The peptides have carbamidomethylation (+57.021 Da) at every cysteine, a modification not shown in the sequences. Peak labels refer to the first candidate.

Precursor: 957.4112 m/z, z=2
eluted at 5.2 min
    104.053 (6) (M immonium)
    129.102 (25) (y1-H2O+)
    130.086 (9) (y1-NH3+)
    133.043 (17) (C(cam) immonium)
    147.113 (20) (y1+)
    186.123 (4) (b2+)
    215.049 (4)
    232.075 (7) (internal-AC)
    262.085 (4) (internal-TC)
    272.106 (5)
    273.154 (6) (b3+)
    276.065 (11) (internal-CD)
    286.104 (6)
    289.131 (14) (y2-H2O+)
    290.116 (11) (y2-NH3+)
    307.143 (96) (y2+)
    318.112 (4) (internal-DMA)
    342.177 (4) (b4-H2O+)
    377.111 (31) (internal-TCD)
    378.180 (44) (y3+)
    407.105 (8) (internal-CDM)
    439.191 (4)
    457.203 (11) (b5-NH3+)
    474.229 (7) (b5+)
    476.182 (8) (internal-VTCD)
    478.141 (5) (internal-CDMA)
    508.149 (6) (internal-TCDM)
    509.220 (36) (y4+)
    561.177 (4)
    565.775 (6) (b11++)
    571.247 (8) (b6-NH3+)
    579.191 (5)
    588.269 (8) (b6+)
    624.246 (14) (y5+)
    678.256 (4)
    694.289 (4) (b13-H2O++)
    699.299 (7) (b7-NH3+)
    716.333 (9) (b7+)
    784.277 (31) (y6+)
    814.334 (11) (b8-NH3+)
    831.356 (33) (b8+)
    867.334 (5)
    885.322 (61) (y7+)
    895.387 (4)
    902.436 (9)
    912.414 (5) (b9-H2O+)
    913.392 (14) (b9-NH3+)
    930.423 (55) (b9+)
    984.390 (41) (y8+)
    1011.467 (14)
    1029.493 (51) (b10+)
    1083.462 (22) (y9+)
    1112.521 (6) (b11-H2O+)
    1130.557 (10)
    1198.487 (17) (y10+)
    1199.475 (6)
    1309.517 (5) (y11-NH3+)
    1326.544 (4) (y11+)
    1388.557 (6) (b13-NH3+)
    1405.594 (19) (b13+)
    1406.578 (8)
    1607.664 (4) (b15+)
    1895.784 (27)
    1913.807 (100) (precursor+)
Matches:
  KGSSNNQDVVTCDMACK (0.99)
Theoretical neutral mass: 1912.8077 Da; Precursor mass error: +0.1 ppm; Cleavages seen: 14 of 16; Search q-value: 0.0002; Observed mass: 1912.808 Da; Stretches of unproven order: K1-G2, S4-N5

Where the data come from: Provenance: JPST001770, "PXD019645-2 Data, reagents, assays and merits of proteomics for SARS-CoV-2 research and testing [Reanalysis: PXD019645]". Cleavage enzyme: trypsin. Instrument for these spectra: Orbitrap Fusion Lumos.